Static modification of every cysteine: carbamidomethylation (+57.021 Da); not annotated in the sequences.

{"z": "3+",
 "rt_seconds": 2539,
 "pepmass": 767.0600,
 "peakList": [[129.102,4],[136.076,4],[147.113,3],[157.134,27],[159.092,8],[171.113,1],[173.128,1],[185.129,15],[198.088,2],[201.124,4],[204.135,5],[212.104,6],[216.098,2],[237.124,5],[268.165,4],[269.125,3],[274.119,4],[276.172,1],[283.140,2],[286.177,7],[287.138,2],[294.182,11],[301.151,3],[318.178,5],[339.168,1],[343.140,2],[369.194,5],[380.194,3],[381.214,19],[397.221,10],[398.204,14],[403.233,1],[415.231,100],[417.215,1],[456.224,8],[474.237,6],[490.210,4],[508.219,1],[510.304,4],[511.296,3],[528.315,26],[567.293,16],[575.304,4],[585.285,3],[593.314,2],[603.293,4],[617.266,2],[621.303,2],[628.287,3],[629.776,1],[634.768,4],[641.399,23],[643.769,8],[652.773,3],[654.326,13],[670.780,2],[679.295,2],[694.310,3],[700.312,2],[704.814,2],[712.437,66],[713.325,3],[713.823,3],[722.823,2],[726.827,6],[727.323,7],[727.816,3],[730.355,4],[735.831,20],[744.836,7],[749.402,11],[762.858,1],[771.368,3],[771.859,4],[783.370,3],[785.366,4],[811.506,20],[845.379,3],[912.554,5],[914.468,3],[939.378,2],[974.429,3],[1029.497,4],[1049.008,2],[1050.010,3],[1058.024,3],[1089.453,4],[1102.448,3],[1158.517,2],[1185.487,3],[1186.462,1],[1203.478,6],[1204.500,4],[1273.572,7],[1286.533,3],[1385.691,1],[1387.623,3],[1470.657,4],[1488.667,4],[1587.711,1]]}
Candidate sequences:
* ALTYNTHIDEDNTVALLPNGK: 99%
Calculated monoisotopic mass: 2298.1492 Da; Error: +3.9 ppm; Taxon: Homo sapiens; Observed mass: 2298.158 Da
Identified fragments: y4 at 415.231, y7 at 712.437, a2 at 157.134, y5 at 528.315, y6 at 641.399, b13-H2O++ at 735.831, y8 at 811.506, b2 at 185.129, y4-NH3 at 398.204, y4-H2O at 397.221, b13++ at 744.836, b11 at 1273.572, b3 at 286.177, PN internal at 212.104, y2 at 204.135, y3 at 318.178, y9 at 912.554, TV internal at 201.124, b13 at 1488.667, y1-H2O at 129.102, Imm-Y at 136.076, b14-H2O++ at 785.366, b13-H2O at 1470.657, b3-H2O at 268.165, b9 at 1029.497, y3-NH3 at 301.151, b8 at 914.468, PNG internal at 269.125, y19++ at 1058.024, b12 at 1387.623, y1 at 147.113, b11-H2O++ at 628.287, b12++ at 694.310, NT internal at 216.098, y19-H2O++ at 1049.008, NT-H2O internal at 198.088, TV-CO internal at 173.128, y13 at 1385.691, VA internal at 171.113

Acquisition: Sample from Homo sapiens. Peptide fragmentation: HCD.